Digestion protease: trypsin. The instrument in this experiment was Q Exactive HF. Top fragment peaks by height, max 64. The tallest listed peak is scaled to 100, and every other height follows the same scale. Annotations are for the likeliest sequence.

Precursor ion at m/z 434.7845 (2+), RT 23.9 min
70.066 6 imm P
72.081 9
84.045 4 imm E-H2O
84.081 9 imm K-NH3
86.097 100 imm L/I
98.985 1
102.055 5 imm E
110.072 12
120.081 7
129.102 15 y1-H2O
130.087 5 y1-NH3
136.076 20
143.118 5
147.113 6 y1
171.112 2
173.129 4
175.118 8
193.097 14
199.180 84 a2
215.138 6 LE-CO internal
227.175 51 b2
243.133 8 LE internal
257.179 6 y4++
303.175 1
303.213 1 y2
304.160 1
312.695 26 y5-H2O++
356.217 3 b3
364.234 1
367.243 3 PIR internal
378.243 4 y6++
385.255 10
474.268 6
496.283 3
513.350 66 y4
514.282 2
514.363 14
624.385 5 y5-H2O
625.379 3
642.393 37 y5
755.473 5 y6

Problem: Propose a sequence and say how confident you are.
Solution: LLEPIRK [0.99]

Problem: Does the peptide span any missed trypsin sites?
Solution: Missed cleavage count: 1; located after R6.

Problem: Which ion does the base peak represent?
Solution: m/z 86.097 is due to imm L/I, that is, the immonium ion of leucine or isoleucine.

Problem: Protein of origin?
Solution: Tyrosine--tRNA ligase (A0A7M7QIR2), residues 380 to 386; number of other genes with the same peptide: 2.